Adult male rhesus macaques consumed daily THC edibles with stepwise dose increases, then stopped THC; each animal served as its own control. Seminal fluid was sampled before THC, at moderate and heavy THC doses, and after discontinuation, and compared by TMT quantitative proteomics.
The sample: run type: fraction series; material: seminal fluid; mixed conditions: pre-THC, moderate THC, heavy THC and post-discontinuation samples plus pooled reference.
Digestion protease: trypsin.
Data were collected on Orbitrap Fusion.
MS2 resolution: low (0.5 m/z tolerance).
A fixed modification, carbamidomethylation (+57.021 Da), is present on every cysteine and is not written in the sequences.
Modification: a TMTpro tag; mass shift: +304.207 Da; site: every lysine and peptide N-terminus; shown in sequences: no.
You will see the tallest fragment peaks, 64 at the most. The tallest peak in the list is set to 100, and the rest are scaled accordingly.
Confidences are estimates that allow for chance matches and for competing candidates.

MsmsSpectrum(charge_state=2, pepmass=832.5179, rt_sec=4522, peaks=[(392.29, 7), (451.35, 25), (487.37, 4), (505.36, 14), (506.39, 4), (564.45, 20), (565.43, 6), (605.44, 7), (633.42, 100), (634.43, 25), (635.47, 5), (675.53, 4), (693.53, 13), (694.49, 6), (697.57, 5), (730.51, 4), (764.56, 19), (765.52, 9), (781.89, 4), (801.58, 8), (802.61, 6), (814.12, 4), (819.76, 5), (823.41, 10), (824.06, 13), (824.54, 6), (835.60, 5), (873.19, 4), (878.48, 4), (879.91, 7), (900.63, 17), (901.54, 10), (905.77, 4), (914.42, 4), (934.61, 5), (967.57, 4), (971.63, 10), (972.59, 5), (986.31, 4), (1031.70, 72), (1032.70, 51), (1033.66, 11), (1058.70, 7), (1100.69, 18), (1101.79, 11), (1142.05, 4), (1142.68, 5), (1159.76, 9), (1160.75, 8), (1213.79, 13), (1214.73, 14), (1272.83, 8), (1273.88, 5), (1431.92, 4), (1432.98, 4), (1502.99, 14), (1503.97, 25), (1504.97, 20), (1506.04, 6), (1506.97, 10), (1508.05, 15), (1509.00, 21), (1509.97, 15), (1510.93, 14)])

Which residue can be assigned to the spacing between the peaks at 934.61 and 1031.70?
The step is 97.09; proline (P) has residue mass 97.05 and matches it.

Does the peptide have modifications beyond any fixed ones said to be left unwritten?
None to report.

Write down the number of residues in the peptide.
Residues: 10.

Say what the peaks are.
b3: 633.42
y7: 1031.70
y7 M+1: 1032.70
y1: 451.35
b3 M+1: 634.43
y2: 564.45
y4: 764.56
b8: 1100.69
b6: 900.63
b2: 505.36
b9: 1213.79
y3: 693.53
b8 M+1: 1101.79
b6 M+1: 901.54
precursor-H2O++: 823.41
b7: 971.63
y8: 1159.76
y4 M+1: 765.52
y8 M+1: 1160.75
a5: 801.58
y9: 1272.83
b1: 392.29
a3: 605.44
y2 M+1: 565.43
y3 M+1: 694.49
y5: 835.60
y9 M+1: 1273.88
b7 M+1: 972.59
y8-NH3: 1142.68
y6: 934.61
b2-H2O: 487.37
b4: 730.51
b2 M+1: 506.39
y3-H2O: 675.53

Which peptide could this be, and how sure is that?
1. SLQPVAAELK | high, 99%

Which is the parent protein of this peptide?
Phosphoglycerate kinase (EGK_14994, G7MPJ6), residues 77 to 86 (other genes whose proteins hold it: 1).

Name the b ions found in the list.
b1, b2, b3, b4, b6, b7, b8 and b9.

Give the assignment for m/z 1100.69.
Ion: b8. m/z: 1100.69. Corresponds to the first 8 residues (SLQPVAAE), charge 1+.